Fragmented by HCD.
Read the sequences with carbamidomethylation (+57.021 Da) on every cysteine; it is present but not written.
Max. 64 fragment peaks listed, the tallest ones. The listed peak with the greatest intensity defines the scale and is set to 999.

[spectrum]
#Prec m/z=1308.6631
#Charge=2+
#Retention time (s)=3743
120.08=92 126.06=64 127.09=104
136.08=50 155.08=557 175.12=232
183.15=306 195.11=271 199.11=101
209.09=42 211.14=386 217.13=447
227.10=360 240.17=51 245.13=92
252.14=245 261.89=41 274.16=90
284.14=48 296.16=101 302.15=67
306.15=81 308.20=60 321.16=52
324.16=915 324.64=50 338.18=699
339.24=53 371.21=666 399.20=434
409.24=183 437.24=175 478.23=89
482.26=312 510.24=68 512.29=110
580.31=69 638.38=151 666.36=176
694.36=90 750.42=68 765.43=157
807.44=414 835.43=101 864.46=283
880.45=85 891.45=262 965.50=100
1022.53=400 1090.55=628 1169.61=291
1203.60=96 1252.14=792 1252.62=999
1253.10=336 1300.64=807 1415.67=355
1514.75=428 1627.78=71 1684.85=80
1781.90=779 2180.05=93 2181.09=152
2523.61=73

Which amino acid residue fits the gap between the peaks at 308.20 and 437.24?
A residue mass of 129.04, that of glutamate (E), matches the observed gap of 129.04.

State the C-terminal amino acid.
Arginine (R)

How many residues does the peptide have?
25 residues in total.

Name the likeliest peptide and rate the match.
LPPEPGPFPGIVDMFGTGGGLLEYR
Match confidence: 99%

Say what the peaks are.
120.08 F immonium, 127.09 internal-PG-CO, 136.08 Y immonium, 155.08 internal-PG, 175.12 y1, 183.15 a2, 195.11 internal-PP, 199.11 internal-PE-CO, 209.09 internal-PE-H2O, 211.14 b2, 217.13 internal-PF-CO, 227.10 internal-PE, 245.13 internal-PF, 252.14 internal-PGP, 302.15 internal-GPF, 306.15 internal-FGT, 308.20 b3, 321.16 y2-NH3, 324.16 internal-PPE, 338.18 y2, 399.20 internal-PGPF, 409.24 a4, 437.24 b4, 478.23 internal-PPEPG, 482.26 internal-PGIVD, 512.29 internal-PFPGI, 580.31 y4, 750.42 y6, 807.44 y7, 835.43 b8, 864.46 y8, 891.45 y17^2+, 965.50 y9, 1022.53 y10, 1090.55 y21^2+, 1169.61 y11, 1203.60 y23^2+, 1252.14 y24^2+, 1300.64 y12, 1415.67 y13, 1514.75 y14, 1684.85 y16, 1781.90 y17